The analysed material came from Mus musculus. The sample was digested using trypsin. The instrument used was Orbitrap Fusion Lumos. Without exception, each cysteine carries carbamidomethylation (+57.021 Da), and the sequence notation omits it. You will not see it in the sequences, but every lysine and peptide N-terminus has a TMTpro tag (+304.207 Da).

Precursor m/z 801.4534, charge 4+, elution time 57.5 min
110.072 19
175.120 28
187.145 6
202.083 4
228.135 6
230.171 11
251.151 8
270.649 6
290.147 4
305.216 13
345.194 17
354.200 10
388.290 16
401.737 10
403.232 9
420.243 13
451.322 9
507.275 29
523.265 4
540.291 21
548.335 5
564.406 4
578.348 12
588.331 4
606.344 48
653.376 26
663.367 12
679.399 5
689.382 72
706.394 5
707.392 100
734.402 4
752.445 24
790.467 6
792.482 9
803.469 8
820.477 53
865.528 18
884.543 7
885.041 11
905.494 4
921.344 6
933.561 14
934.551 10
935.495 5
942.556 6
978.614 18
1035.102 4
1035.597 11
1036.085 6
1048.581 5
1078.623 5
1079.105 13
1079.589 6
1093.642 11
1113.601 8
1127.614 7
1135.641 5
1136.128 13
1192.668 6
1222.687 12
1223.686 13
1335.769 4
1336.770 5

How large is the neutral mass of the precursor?
Subtract 1.00728 from the m/z and multiply the result by 4: 3201.784 Da.

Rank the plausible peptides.
DSVTILNSGEDKIEDILVLHLDR [99%]

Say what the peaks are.
175.12 [y1 +R], 290.15 [y2 +D], 403.23 [y3 +L], 540.29 [y4 +H], 270.65 [y4(2+)], 653.38 [y5 +L], 752.45 [y6 +V], 865.53 [y7 +L], 978.61 [y8 +I], 1093.64 [y9 +D], 1222.69 [y10 +E], 1335.77 [y11 +I], 884.54 [y12(2+) +K], 420.24 [b1 +D], 507.28 [b2 +S], 606.34 [b3 +V], 707.39 [b4 +T], 820.48 [b5 +I], 933.56 [b6 +L], 523.27 [y4-NH3], 588.33 [b3-H2O], 689.38 [b4-H2O], 578.35 [a3], 679.40 [a4], 792.48 [a5], 202.08 [internal NS], 228.14 [internal LN], 251.15 [internal LH], 548.34 [internal DK], 734.40 [internal GEDK], 790.47 [internal EDKI], 110.07 [imm(H)], 305.22 [whole tag], 885.04 [y12(2+) isotope], 1223.69 [y10 isotope], 1336.77 [y11 isotope]

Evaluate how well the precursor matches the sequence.
The calculated m/z comes out at 801.4508, for an error of +3.2 ppm.

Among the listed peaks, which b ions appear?
b1, b2, b3, b4, b5 and b6.